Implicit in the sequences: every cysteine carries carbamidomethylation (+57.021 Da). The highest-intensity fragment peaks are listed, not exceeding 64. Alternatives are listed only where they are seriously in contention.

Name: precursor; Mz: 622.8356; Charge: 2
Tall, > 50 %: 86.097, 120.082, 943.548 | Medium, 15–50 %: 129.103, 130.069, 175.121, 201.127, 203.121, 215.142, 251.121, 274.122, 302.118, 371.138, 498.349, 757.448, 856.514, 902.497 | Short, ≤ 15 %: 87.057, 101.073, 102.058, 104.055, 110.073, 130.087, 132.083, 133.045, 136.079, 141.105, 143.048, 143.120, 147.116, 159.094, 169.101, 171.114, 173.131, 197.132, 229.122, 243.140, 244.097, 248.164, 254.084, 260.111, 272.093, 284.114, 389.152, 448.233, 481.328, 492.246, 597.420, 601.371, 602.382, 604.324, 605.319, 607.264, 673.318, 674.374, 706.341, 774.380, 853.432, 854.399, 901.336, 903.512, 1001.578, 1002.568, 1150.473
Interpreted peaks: y1 +R at 175.121; y4 +PLL at 498.349; y5 +V at 597.420; y6 +C at 757.448; y7 +V at 856.514; y8 +S at 943.548; b2 +DW at 302.118; b3 +S at 389.152; y4-NH3 at 481.328; b3-H2O at 371.138; a2 at 274.122; int. VP at 197.132; int. VC at 260.111; L/I immonium at 86.097; C(cam) immonium at 133.045; W immonium at 159.094
Top hit: DWSVCVPLLR (confidence 0.99)
Molecular formula: C56H89N15O15S
Theoretical neutral mass: 1243.6383 Da
Share of listed intensity explained: 44%
Backbone bonds with an ion: 6 of 9
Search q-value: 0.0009
Source protein: Midasin (MDN1, Q9NU22)
Residues: 168-177
Taxon: Homo sapiens
Order not shown by the fragments: D1-W2, P7-L9

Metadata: This one is from Homo sapiens. Proteolysis: trypsin. The mass spectrometer used was Q Exactive, with HCD as the fragmentation method.